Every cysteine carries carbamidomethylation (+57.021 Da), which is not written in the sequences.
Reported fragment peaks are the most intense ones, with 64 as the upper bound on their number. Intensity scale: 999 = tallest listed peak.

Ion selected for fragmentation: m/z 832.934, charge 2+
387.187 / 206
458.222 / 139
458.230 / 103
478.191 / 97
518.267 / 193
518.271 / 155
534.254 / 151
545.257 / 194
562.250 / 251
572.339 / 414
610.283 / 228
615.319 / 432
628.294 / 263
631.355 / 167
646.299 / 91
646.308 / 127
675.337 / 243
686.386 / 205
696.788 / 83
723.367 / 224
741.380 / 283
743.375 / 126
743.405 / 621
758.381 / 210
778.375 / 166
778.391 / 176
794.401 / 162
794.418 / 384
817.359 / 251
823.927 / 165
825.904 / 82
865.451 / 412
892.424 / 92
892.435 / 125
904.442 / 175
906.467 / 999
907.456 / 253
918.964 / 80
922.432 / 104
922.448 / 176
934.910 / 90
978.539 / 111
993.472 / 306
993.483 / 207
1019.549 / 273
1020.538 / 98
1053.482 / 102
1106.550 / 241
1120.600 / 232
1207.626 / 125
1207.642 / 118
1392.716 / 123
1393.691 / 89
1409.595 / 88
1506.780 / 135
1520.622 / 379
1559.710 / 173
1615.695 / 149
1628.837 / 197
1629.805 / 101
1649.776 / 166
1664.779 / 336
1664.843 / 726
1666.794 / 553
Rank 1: SALDASTIYGNPAGLSK [0.99]
Formula: C72H117N19O26 | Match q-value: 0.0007 | Specificity: one end was not made by the enzyme | Order taken from the database: S1-A2, P12-K17
Annotated peaks:
ion	m/z
b4	387.187
b5	458.222
b6	545.257
y6	572.339
b7-18	628.294
b7	646.308
y7	686.386
b8-18	741.380
y8	743.405
parent-18^2	823.927
b9-18	904.442
y9	906.467
b9	922.448
y10	1019.549
y11	1120.600
y12	1207.626
y14	1393.691
y15	1506.780
parent	1664.843

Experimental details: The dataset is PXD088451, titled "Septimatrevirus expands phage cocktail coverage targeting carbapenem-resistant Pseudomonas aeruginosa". Enzymatic digestion was performed using trypsin. These spectra were measured on timsTOF HT.